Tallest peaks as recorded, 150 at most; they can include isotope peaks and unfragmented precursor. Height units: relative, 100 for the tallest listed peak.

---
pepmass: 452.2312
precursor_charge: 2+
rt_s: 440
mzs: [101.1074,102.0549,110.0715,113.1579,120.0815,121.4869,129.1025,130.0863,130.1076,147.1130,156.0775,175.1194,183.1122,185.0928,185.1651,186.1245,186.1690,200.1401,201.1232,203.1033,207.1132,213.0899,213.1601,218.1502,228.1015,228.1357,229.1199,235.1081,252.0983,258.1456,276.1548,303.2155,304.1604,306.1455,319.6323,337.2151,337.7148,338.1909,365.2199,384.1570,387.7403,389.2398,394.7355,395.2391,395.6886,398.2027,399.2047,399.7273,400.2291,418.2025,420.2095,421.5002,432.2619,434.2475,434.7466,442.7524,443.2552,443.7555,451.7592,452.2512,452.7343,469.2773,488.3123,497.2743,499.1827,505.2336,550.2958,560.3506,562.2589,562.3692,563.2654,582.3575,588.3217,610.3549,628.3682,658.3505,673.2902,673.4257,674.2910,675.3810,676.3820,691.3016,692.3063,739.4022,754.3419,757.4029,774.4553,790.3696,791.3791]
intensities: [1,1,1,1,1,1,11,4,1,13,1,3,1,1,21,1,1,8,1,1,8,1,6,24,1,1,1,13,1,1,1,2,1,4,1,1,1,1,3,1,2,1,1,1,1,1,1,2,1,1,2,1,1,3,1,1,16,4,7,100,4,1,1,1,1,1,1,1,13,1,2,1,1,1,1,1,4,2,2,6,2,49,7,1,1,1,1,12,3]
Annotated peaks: 175.1194 y1 +R; 304.1604 y2 +E; 418.2025 y3 +N; 505.2336 y4 +S; 562.2589 y5 +G; 691.3016 y6 +E; 790.3696 y7 +V; 395.6886 y7++; 213.1601 b2 +IV; 673.2902 y6-H2O; 185.1651 a2; 201.1232 internal VE-CO; 229.1199 internal VE; 102.0549 imm(E); 186.1690 a2 iso1; 563.2654 y5 iso1; 674.2910 y6-H2O iso1; 692.3063 y6 iso1; 791.3791 y7 iso1
Peptide call: IVEGSNER
P(correct): 99%
Runners-up: -
Mods: none
Chemical formula: C36H62N12O15
Calculated monoisotopic mass: 902.4458 Da
Error: +2.3 ppm
Share of listed intensity explained: 32%
Bond coverage: 7 of 7
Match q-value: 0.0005
Source protein: Replication factor C small subunit (rfcS, Q6M044)
Species: Methanococcus maripaludis
Residues the ladder does not order: none

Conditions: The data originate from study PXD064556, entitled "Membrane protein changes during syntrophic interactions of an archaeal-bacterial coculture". The study's record names Nitratidesulfovibrio vulgaris str. Hildenborough and Methanococcus maripaludis S2. Sample details: treatment: monoculture; material: whole cells; medium: CCMA medium, anaerobic, 37 °C; time: stationary phase. Digest: trypsin. Precursors were fragmented using HCD; instrument: Orbitrap Exploris 480.